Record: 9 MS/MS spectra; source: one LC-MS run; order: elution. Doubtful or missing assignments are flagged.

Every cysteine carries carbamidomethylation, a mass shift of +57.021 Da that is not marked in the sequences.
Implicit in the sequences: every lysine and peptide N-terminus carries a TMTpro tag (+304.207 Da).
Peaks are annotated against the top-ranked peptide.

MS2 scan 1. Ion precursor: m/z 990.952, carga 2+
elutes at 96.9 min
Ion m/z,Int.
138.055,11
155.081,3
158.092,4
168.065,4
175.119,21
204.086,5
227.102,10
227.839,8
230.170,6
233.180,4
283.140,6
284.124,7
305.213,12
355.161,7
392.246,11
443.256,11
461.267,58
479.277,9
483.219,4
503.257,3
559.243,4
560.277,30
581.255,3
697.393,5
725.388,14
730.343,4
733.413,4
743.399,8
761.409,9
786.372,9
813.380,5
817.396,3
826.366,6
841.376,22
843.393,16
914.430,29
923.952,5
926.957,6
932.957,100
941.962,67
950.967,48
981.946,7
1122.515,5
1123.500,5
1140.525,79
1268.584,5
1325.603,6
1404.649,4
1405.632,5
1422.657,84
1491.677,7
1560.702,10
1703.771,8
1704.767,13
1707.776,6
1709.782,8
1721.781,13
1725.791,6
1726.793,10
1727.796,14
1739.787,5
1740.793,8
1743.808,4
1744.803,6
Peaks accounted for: y1+ +R at 175.119 | y4+ +AQE at 503.257 | y5+ +G at 560.277 | y7+ +PE at 786.372 | y8+ +G at 843.393 | y9+ +A at 914.430 | y11+ +PE at 1140.525 | y12+ +Q at 1268.584 | y13+ +G at 1325.603 | y14+ +P at 1422.657 | b1+ +S at 392.246 | b2+ +S[Phospho] at 559.243 | b5+ +PGQ at 841.376 | y1-NH3+ at 158.092 | y8-NH3+ at 826.366 | y11-H2O+ at 1122.515 | y11-NH3+ at 1123.500 | y14-H2O+ at 1404.649 | y14-NH3+ at 1405.632 | y15-H3PO4+ at 1491.677 | b2-H3PO4+ at 461.267 | b5-H3PO4+ at 743.399 | a5+ at 813.380 | precursor-H3PO4++ at 941.962 | precursor-H2O++ at 981.946 | internal PG at 155.081 | internal PE at 227.102 | internal PGQ at 283.140 | internal GPE at 284.124 | internal QPE at 355.161 | internal PEGAQ at 483.219 | internal PEAGPE at 581.255 | tag ion at 305.213
Best match: SS[Phospho]PGQPEAGPEGAQER (0.99)
Molecular formula: C72[13C]7H127N22[15N]2O33P
Intensity explained: 60%
Residues the ladder does not order: P6-E7, P10-E11, A13-E15

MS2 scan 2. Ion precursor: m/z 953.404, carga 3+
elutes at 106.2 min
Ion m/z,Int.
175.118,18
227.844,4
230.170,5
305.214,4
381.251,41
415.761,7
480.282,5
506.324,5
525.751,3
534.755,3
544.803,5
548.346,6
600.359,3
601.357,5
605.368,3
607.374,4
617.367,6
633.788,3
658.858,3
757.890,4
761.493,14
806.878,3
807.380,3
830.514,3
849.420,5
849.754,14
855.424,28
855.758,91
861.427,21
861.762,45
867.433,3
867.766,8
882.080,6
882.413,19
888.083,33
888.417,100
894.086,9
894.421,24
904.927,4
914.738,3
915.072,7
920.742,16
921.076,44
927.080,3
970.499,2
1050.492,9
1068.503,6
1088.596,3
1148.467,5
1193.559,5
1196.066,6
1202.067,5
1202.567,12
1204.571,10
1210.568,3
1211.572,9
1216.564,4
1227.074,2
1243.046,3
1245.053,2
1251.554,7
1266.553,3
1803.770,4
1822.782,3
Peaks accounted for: y1+ +R at 175.118 | y4+ +PGK at 761.493 | y4++ at 381.251 | b2+ +SR at 548.346 | b7+ at 1148.467 | y5-H3PO4+ at 830.514 | y5-H3PO4++ at 415.761 | y6-H3PO4++ at 480.282 | y7-H3PO4+ at 1088.596 | y7-H3PO4++ at 544.803 | y9-H3PO4++ at 658.858 | y11-H3PO4++ at 806.878 | b3-H3PO4+ at 617.367 | b7-H3PO4+ at 1050.492 | b7-H3PO4++ at 525.751 | precursor-H3PO4+++ at 920.742 | tag ion at 305.214 | y11-H3PO4++ 13C at 807.380 | precursor-H3PO4+++ 13C at 921.076
Best match: SRS[Phospho]TCGDS[Phospho]EVEEES[Phospho]PGKR (0.80); or SRST[Phospho]CGDS[Phospho]EVEEES[Phospho]PGKR (0.15)

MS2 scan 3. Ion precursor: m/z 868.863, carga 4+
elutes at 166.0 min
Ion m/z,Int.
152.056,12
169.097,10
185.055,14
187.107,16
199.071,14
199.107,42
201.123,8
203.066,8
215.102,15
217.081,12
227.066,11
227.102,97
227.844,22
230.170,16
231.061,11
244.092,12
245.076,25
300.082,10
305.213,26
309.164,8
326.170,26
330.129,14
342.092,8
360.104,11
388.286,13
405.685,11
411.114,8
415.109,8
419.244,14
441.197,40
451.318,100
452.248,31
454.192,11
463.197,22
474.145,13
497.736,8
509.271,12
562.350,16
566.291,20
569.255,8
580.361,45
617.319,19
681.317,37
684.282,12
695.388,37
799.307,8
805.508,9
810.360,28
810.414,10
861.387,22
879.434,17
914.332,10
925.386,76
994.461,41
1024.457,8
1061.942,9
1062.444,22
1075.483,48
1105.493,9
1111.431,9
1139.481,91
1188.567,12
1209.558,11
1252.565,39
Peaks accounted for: y1+ +K at 451.318 | y2+ +E at 580.361 | y3+ +D at 695.388 | y4+ +D at 810.414 | b1+ +M[Oxidation] at 452.248 | b2+ +G at 509.271 | b3+ +G at 566.291 | b4+ +D at 681.317 | b5+ +E at 810.360 | b6+ +D at 925.386 | b7+ +V at 1024.457 | b8+ +D at 1139.481 | b9+ +L at 1252.565 | y2-H2O+ at 562.350 | y5-H3PO4+ at 879.434 | y6-H3PO4+ at 994.461 | y6-H3PO4++ at 497.736 | y8-H3PO4+ at 1209.558 | y17-H3PO4++ at 1061.942 | b4-CH4SO+ at 617.319 | b6-CH4SO+ at 861.387 | b8-CH4SO+ at 1075.483 | b9-CH4SO+ at 1188.567 | internal DS-H2O at 185.055 | internal DV-CO at 187.107 | internal PE-CO at 199.107 | internal DS at 203.066 | internal DV at 215.102 | internal DE-CO at 217.081 | internal DE-H2O at 227.066 | internal PE at 227.102 | internal DD at 231.061 | internal QD at 244.092 | internal DE at 245.076 | internal DLP at 326.170 | internal DVD at 330.129 | internal DED-H2O at 342.092 | internal DED at 360.104 | internal PEVD at 441.197 | internal PEVDGA at 569.255 | tag ion at 305.213 | y17-H3PO4++ 13C at 1062.444
Best match: M[Oxidation]GGDEDVDLPEVDGADDDSQDS[Phospho]DDEK (0.99)
Molecular formula: C123[13C]14H213N30[15N]4O66PS
Intensity explained: 82%
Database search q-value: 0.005
Residues the ladder does not order: P10-S22

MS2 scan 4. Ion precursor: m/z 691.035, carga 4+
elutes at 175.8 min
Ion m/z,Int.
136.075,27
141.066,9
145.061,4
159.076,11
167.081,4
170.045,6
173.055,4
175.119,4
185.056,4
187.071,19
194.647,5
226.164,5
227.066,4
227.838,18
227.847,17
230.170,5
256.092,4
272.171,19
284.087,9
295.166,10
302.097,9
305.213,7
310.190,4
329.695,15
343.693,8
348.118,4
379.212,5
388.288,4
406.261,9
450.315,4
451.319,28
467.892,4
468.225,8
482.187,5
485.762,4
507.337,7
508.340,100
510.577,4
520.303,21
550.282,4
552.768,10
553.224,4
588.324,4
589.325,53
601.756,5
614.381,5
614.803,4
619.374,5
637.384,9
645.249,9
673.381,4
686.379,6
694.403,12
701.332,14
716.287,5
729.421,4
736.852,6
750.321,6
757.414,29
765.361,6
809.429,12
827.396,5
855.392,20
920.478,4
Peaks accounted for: y1+ +K at 451.319 | y1++ at 226.164 | y2+ +G at 508.340 | y3+ +E at 637.384 | y4+ +G at 694.403 | y5+ +D at 809.429 | b1+ +T at 406.261 | b2+ +N at 520.303 | b5+ +S[Phospho]PA at 855.392 | y3-H2O+ at 619.374 | y3-H2O++ at 310.190 | b3-H3PO4+ at 589.325 | b4-H3PO4+ at 686.379 | b5-H3PO4+ at 757.414 | b6-H3PO4+ at 920.478 | a5+ at 827.396 | internal DG-CO at 145.061 | internal DA-CO at 159.076 | internal DG at 173.055 | internal DA at 187.071 | internal GED-H2O at 284.087 | internal GED at 302.097 | immonium Y at 136.075 | tag ion at 305.213
Best match: TNS[Phospho]PAYS[Phospho]DIS[Phospho]DAGEDGEGK (0.95)
Molecular formula: C93[13C]14H170N23[15N]4O51P3
Intensity explained: 61%
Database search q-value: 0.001
Residues the ladder does not order: S3-A5, Y6-E14

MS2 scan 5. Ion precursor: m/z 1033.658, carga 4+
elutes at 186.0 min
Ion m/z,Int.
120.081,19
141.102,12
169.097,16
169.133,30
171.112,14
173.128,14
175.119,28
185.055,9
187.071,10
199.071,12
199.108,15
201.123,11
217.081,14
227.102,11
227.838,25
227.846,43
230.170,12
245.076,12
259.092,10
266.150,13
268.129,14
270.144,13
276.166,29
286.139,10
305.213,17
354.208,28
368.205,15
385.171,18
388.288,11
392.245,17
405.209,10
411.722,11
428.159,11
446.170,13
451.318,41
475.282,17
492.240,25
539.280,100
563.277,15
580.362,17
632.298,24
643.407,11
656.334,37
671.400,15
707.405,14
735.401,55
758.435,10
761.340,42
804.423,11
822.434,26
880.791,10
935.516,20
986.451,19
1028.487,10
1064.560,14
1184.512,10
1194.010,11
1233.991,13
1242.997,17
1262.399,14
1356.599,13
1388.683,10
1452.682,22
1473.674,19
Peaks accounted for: y1+ +R at 175.119 | y2+ +T at 276.166 | y3+ +E at 405.209 | y4+ +S at 492.240 | y5+ +A at 563.277 | b1+ +S at 392.245 | b2+ +M[Oxidation] at 539.280 | b4+ +PV at 735.401 | b5+ +S at 822.434 | b6+ +L at 935.516 | b7+ +E at 1064.560 | b11+ at 1452.682 | y6-H3PO4+ at 632.298 | y7-H3PO4+ at 761.340 | b2-CH4SO+ at 475.282 | b4-CH4SO+ at 671.400 | b5-CH4SO+ at 758.435 | b5-H2O+ at 804.423 | b11-CH4SO+ at 1388.683 | a4+ at 707.405 | internal PAT at 270.144 | internal GEPT at 385.171 | tag ion at 305.213
Best match: SM[Oxidation]PVSLEDSGEPTS[Phospho]CPATDAETAS[Phospho]EGSVES[Phospho]ASETR (0.20); or SM[Oxidation]PVSLEDSGEPTS[Phospho]CPATDAETASEGS[Phospho]VES[Phospho]ASETR (0.15); or SM[Oxidation]PVSLEDSGEPT[Phospho]SCPATDAETAS[Phospho]EGSVES[Phospho]ASETR (0.10); or SM[Oxidation]PVSLEDSGEPTS[Phospho]CPATDAET[Phospho]ASEGSVES[Phospho]ASETR (0.10); or another sequence or form (0.45)

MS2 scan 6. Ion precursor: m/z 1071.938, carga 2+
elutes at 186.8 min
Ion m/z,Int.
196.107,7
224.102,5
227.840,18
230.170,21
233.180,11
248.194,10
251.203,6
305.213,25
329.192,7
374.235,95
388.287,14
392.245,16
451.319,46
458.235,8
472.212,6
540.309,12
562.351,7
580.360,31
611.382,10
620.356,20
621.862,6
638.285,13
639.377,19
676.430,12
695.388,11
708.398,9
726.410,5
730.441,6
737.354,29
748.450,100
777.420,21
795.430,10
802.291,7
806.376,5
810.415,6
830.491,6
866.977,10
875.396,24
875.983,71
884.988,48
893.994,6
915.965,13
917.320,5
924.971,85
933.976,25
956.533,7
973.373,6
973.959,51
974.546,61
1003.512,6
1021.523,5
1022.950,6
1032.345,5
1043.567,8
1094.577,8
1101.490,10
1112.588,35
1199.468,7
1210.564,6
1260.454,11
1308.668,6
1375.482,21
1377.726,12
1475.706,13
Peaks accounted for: y1+ +K at 451.319 | y2+ +E at 580.360 | y4+ +PA at 748.450 | y6+ +PE at 974.546 | b1+ +S[Phospho] at 472.212 | y2-H2O+ at 562.351 | y4-H2O+ at 730.441 | y6-H2O+ at 956.533 | y7-H3PO4+ at 1043.567 | y8-H3PO4+ at 1210.564 | b3-H3PO4+ at 638.285 | b4-H3PO4+ at 737.354 | precursor-H3PO4++ at 1022.950 | tag ion at 305.213
Best match: S[Phospho]PS[Phospho]VS[Phospho]S[Phospho]PEPAEK (0.98)
Molecular formula: C67[13C]14H137N15[15N]4O39P4
Intensity explained: 29%
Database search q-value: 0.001
Residues the ladder does not order: P2-S6, P7-E8, P9-A10

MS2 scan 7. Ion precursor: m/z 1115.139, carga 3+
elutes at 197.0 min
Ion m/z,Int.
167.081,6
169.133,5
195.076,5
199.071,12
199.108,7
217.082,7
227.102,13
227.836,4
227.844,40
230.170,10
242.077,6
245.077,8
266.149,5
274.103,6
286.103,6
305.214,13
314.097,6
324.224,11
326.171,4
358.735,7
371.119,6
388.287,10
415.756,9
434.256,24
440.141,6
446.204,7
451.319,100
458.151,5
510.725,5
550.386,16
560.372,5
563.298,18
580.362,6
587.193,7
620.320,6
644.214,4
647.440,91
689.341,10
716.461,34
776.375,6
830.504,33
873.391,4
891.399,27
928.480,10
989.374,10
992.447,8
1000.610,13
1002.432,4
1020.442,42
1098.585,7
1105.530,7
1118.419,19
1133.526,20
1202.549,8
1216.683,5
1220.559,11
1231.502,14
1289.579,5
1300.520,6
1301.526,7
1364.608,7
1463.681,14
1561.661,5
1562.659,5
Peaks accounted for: y1+ +K at 451.319 | y2+ +V at 550.386 | y3+ +P at 647.440 | y3++ at 324.224 | y5+ +NS[Phospho] at 928.480 | y7+ +GL at 1098.585 | b1+ +E at 434.256 | b2+ +E at 563.298 | b3+ +G at 620.320 | b6+ +S[Phospho]SD at 989.374 | b7+ +E at 1118.419 | b8+ +I at 1231.502 | b12+ at 1561.661 | y4-H3PO4+ at 716.461 | y4-H3PO4++ at 358.735 | y5-H3PO4+ at 830.504 | y5-H3PO4++ at 415.756 | y7-H3PO4+ at 1000.610 | y9-H3PO4+ at 1216.683 | b4-H3PO4+ at 689.341 | b5-H3PO4+ at 776.375 | b6-H3PO4+ at 891.399 | b7-H3PO4+ at 1020.442 | b8-H3PO4+ at 1133.526 | b9-H3PO4+ at 1220.559 | b9-H2O+ at 1300.520 | b11-H3PO4+ at 1364.608 | b12-H3PO4+ at 1463.681 | internal ES-H2O at 199.071 | internal ES at 217.082 | internal DE at 245.077 | internal SEG at 274.103 | tag ion at 305.214 | b9-H2O+ 13C at 1301.526 | b12+ 13C at 1562.659
Best match: EEGS[Phospho]SDEISSGVGDS[Phospho]ESEGLNS[Phospho]PVK (0.60); or EEGSS[Phospho]DEISSGVGDS[Phospho]ESEGLNS[Phospho]PVK (0.30)

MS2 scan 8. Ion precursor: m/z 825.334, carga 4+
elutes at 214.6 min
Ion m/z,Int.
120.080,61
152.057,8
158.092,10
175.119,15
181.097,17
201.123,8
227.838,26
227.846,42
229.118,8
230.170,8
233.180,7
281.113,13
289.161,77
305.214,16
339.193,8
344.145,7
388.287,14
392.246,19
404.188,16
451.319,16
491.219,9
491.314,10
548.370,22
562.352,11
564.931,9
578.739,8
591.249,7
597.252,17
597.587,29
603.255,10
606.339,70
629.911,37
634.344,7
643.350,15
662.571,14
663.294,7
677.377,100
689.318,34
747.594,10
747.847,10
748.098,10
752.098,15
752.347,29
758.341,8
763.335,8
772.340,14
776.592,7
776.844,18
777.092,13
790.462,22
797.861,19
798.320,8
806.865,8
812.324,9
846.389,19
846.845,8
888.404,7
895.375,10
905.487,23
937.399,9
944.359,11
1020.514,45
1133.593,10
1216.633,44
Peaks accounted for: none
Best match: no reliable match

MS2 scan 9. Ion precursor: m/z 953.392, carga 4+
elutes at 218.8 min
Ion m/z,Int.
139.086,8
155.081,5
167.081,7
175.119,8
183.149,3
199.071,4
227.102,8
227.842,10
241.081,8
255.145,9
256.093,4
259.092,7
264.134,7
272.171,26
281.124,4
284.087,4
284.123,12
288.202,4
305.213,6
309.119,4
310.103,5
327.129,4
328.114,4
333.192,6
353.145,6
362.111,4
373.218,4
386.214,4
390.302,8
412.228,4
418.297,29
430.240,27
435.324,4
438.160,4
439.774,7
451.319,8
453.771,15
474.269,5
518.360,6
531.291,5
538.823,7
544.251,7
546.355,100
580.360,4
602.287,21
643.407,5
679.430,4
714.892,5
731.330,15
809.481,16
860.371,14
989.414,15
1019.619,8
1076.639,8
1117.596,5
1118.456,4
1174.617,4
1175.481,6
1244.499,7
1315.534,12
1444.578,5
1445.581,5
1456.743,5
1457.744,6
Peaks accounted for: y1+ +R at 175.119 | y2+ +P at 272.171 | y3+ +T at 373.218 | y4+ +G at 430.240 | y6+ +GD at 602.287 | y7+ +E at 731.330 | y8+ +E at 860.371 | y9+ +E at 989.414 | y10+ +E at 1118.456 | y11+ +G at 1175.481 | b1+ +L at 418.297 | b2+ +Q at 546.355 | b3+ +P at 643.407 | b7+ at 1117.596 | b8+ +G at 1174.617 | b11+ +PEG at 1457.744 | y2-NH3+ at 255.145 | y4-H2O+ at 412.228 | y5-H2O++ at 264.134 | y12-H3PO4+ at 1244.499 | y13-H3PO4+ at 1315.534 | y14-H3PO4+ at 1444.578 | b5-H3PO4+ at 809.481 | b7-H3PO4+ at 1019.619 | b8-H3PO4+ at 1076.639 | a1+ at 390.302 | a2+ at 518.360 | internal GP at 155.081 | internal PE at 227.102 | internal EE-H2O at 241.081 | internal EE at 259.092 | internal GPE at 284.123 | internal PPS[Phospho] at 362.111 | tag ion at 305.213 | y14-H3PO4+ 13C at 1445.581
Best match: LQPPS[Phospho]PLGPEGSVEES[Phospho]EAEAS[Phospho]GEEEEGDGTPR (0.50); or LQPPS[Phospho]PLGPEGS[Phospho]VEESEAEAS[Phospho]GEEEEGDGTPR (0.45)

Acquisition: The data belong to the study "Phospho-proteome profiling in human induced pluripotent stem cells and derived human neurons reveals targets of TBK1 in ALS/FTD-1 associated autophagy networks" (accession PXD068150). Taxon: Homo sapiens. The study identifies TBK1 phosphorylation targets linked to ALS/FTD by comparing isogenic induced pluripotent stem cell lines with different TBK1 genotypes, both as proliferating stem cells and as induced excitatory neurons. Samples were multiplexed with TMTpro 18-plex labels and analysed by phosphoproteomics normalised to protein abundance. Recorded for this sample: method: TMTpro 18-plex, Orbitrap HCD MS2. Enzyme used for proteolysis: trypsin. For these spectra the fragmentation method was HCD.